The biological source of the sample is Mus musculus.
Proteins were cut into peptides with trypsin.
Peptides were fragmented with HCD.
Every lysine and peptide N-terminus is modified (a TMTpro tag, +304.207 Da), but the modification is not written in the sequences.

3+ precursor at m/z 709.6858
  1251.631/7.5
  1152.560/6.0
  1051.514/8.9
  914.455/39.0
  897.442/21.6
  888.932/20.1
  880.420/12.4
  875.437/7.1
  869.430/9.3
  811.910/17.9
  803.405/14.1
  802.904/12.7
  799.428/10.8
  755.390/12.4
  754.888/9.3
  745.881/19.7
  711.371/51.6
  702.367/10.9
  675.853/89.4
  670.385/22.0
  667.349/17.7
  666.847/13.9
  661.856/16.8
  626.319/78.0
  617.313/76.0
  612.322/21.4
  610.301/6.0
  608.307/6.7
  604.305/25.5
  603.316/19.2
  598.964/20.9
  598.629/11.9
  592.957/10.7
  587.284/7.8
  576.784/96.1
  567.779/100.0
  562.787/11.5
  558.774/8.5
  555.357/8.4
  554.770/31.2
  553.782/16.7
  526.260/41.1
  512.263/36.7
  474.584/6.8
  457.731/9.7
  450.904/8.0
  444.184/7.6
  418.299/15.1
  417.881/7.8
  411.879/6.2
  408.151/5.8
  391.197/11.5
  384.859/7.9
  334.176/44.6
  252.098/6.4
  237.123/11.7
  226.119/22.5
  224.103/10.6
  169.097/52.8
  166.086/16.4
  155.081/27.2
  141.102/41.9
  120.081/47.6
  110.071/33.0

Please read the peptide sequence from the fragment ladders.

At charge 3+, a precursor m/z of 709.6858 gives a neutral mass of 2126.036 Da.

y ladder, starting at 19.018 for water plus a proton, read from the C-terminus:
y1 166.086: +147.068 = F
y2 237.123: +71.037 = A
y3 334.176: +97.053 = P
y4 391.197: +57.021 = G
From the final y ion to the full peptide (MH+): 1735.85 = a stretch that the mass alone does not identify

b fragments, read from the N-terminus, starting with one proton (1.007):
b1 418.299: +417.292 = L/I with the terminal +304.21
b2 555.357: +137.058 = H
b3 670.385: +115.028 = D
b4 799.428: +129.043 = E
b5 914.455: +115.027 = D
b6 1051.514: +137.059 = H
b7 1152.560: +101.046 = T
b8 1251.631: +99.071 = V

b 1251.631 plus y 391.197 differs from the neutral mass plus two protons by 485.22 = a stretch that the mass alone does not identify

These singly charged ions give only part of the sequence: LHDEDHTV(485.22 Da)GPAF. Mass does not tell L from I, so L stands for either.

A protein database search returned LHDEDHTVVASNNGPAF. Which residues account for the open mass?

Gap 485.22 -> VASNN (485.223)
The peptide's calculated mass is 2126.035 Da.

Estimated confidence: near certain, 99%
Matched peaks: b7-H2O++ 567.779 | b7++ 576.784 | b9++ 675.853 | b8++ 626.319 | b8-H2O++ 617.313 | int(PA) 169.097 | b10++ 711.371 | Imm-F 120.081 | y3 334.176 | int(PA-CO) 141.102 | b6++ 526.260 | b5 914.455 | Imm-H 110.071 | int(GP) 155.081 | int(GPA) 226.119 | b3 670.385 | b14++ 897.442 | b14-NH3++ 888.932 | b11-H2O++ 745.881 | b12++ 811.910 | b9-H2O++ 13C 667.349 | y1 166.086 | b1 418.299 | b12-H2O++ 13C 803.405 | b9-H2O++ 666.847 | b12-H2O++ 802.904 | b11++ 13C 755.390 | y2 237.123 | y4 391.197 | b10-H2O++ 702.367 | b4 799.428 | b5++ 457.731 | b11++ 754.888 | b6 1051.514 | b2 555.357 | b8 1251.631 | b7 1152.560